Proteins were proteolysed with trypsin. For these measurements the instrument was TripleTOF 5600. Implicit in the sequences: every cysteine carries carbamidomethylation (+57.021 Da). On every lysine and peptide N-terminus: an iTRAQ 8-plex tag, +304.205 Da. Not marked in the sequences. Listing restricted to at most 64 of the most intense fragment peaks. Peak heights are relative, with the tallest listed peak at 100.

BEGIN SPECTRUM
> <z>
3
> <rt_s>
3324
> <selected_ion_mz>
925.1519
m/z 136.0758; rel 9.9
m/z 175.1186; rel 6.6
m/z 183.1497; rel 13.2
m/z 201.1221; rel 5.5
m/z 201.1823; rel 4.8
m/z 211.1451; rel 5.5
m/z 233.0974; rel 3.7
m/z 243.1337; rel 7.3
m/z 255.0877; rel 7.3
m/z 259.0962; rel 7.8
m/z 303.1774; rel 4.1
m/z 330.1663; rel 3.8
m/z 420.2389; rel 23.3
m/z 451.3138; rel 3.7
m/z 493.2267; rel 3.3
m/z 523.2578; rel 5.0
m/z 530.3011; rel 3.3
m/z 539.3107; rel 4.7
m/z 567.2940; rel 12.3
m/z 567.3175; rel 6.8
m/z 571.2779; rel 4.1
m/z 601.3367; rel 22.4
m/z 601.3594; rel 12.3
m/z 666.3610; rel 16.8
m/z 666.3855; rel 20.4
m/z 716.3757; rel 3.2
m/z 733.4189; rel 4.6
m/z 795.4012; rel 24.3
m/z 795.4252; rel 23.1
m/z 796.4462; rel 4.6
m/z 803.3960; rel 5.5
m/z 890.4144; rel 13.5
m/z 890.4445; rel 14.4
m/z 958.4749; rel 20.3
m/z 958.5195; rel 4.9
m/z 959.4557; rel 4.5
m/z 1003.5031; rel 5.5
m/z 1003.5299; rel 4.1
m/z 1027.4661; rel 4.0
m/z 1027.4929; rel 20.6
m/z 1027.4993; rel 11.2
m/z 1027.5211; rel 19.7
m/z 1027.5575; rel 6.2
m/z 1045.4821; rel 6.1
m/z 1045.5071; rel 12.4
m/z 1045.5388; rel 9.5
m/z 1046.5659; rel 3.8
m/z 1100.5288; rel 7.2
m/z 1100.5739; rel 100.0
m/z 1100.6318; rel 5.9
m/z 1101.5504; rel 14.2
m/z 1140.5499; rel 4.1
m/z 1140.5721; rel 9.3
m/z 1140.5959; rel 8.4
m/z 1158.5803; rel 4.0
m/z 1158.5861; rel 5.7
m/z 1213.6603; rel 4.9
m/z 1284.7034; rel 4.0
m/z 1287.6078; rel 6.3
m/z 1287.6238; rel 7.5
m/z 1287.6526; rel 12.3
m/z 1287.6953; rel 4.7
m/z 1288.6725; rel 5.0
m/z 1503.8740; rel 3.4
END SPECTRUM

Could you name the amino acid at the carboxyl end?
Arginine (R)

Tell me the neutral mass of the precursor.
2772.434 Da [(m/z − 1.00728) × 3].

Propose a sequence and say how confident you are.
DFVEYSLEMAALPISSDANLQR
Match probability: 99%

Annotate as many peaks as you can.
immonium Y: 136.08
y1: 175.12
internal LP-CO: 183.15
internal SL: 201.12
internal LP: 211.15
internal LE: 243.13
y2: 303.18
internal SLE: 330.17
b1: 420.24
y4: 530.30
a2: 539.31
b2: 567.32
internal PISSDA: 571.28
y5: 601.34
b3: 666.39
y6: 716.38
b4: 795.43
y7: 803.40
y8: 890.44
b5: 958.47
y9: 1003.53
b6-H2O: 1027.50
b6: 1045.51
y10: 1100.57
b7-H2O: 1140.60
b7: 1158.59
y11: 1213.66
y12: 1284.70
b8: 1287.65

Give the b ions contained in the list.
b1, b2, b3, b4, b5, b6, b7 and b8.

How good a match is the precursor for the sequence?
+14.1 ppm, based on a calculated m/z of 925.1388.

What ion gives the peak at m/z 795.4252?
Ion b4 is the peak at m/z 795.4252: the first 4 residues (DFVE), charge 1+.